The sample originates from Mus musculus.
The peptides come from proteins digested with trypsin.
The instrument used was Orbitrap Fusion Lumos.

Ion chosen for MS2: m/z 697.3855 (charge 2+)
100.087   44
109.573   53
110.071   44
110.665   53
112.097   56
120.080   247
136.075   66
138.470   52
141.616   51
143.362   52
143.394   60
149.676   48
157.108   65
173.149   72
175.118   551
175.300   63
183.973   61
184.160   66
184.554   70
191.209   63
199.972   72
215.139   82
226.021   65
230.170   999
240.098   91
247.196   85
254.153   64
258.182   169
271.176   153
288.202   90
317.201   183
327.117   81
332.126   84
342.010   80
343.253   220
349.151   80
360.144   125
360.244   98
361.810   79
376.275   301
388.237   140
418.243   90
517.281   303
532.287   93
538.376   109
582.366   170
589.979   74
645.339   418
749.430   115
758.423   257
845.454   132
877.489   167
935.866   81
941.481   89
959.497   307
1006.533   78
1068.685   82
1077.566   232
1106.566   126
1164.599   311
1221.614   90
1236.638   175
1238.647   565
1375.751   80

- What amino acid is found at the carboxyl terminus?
  R, arginine.

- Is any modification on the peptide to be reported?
  Yes, list a TMT 6/10/11-plex tag on the N-terminus.

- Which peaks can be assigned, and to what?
  y1 = 175.118; y2 = 288.202; y6 = 749.430; y7 = 877.489; y8 = 1006.533; y9 = 1077.566; b1 = 317.201; b2 = 388.237; b3 = 517.281; b4 = 645.339; b5 = 758.423; b6 = 845.454; b7 = 959.497; b8 = 1106.566; y1-H2O = 157.108; y2-NH3 = 271.176; y3-NH3 = 418.243; y4-NH3 = 532.287; b7-H2O = 941.481; a2 = 360.244; SNF internal = 349.151; Imm-F = 120.080; intact tag = 230.170

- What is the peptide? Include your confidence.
  [TMT6plex]-SAEQLSNFLR [99%]

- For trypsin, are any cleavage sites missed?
  None.

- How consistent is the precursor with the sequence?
  Expected m/z 697.3855; deviation 0.0 ppm.

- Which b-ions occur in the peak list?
  b1, b2, b3, b4, b5, b6, b7 and b8.